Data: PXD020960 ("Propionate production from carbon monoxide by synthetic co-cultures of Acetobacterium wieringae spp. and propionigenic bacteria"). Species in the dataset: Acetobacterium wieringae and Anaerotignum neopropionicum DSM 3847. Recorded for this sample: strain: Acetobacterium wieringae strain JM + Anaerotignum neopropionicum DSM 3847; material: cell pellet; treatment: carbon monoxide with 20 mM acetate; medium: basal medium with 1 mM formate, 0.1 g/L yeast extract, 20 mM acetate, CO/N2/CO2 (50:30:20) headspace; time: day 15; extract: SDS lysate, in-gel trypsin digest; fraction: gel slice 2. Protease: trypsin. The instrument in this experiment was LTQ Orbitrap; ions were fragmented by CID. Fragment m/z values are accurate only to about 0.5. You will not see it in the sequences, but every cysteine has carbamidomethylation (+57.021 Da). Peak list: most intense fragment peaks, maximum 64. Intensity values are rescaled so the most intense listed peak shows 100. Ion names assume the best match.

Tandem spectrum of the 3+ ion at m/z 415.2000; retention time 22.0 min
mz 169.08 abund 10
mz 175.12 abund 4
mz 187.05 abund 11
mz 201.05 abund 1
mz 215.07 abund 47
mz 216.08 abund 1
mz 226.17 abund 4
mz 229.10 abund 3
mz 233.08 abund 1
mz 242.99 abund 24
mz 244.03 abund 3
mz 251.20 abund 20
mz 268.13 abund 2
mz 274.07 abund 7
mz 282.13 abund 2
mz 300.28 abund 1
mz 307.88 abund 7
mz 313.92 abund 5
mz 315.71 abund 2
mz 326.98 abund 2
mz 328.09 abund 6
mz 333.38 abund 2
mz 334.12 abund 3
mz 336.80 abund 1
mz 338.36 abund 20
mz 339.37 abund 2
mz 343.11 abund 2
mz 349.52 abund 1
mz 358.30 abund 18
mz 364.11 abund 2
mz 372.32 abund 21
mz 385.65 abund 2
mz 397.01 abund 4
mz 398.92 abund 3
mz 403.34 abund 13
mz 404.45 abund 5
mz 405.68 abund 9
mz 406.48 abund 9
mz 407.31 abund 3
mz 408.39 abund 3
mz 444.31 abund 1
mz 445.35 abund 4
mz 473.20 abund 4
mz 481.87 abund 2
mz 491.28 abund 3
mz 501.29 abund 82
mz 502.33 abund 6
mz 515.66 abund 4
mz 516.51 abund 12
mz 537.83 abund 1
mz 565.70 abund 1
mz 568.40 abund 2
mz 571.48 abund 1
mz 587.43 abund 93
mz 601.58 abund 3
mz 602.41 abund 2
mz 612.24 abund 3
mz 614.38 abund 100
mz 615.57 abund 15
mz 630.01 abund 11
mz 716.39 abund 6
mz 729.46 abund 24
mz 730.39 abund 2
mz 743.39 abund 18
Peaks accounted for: 501.29: y5, 614.38: y6, 307.88: y6²⁺, 729.46: y7, 630.01: b5, 315.71: b5²⁺, 743.39: b6, 372.32: b6²⁺, 251.20: y5²⁺ or b2-H2O, 502.33: y5 isotope, 615.57: y6 isotope, 730.39: y7 isotope
First choice: MHDMDIPASVK
Est. probability: 0.98
Other possibilities: n/a
Precursor error: +3.6 ppm
Matched intensity: 45%
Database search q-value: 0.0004